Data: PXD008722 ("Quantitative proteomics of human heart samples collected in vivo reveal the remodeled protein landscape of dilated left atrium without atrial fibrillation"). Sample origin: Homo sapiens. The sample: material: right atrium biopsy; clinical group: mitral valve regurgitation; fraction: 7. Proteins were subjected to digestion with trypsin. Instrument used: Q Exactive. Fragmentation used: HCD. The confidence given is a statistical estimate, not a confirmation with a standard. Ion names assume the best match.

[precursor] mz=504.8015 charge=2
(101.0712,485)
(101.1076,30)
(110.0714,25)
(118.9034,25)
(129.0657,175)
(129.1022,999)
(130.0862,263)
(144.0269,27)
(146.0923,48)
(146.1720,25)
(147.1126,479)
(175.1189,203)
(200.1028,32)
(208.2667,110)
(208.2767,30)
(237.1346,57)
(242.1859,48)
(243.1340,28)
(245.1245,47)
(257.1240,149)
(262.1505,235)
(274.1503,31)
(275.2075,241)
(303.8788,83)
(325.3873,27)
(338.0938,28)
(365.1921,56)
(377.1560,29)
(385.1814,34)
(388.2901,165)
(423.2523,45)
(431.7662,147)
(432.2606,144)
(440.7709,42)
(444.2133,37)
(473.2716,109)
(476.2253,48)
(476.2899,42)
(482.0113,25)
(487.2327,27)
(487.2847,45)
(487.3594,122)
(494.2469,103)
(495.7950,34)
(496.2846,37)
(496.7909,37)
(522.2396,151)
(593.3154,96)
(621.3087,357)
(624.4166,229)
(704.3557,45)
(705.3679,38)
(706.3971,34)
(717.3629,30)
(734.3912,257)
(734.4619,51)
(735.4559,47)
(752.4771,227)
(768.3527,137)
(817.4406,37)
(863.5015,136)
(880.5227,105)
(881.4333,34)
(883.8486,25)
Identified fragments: a2 = 101.0712, K immonium = 101.1076, H immonium = 110.0714, b2 = 129.0657, y1-H2O = 129.1022, y1-NH3 = 130.0862, y1 = 147.1126, internal AQ = 200.1028, internal HV = 237.1346, internal LK = 242.1859, b3 = 257.1240, y2 = 275.2075, internal QHV = 365.1921, b4 = 385.1814, y3 = 388.2901, y7-NH3(2+) = 432.2606, y7(2+) = 440.7709, y8(2+) = 476.2899, y4 = 487.3594, a5 = 494.2469, parent-H2O(2+) = 495.7950, parent-NH3(2+) = 496.2846, parent-NH3(2+) M+1 = 496.7909, b5 = 522.2396, a6 = 593.3154, b6 = 621.3087, y5 = 624.4166, a7 = 706.3971, b7-NH3 = 717.3629, b7 = 734.3912, y6-NH3 = 735.4559, y6 = 752.4771, y7-NH3 = 863.5015
Best match: GAQQHVLKK [0.99]
Mods: none
Molecular formula: C44H77N15O12
Calculated mass: 1007.5876 Da
Precursor error: +0.8 ppm
Intensity explained: 74%
Bond coverage: 8 of 8
Neutral mass: 1007.588 Da
Residues the ladder does not order: none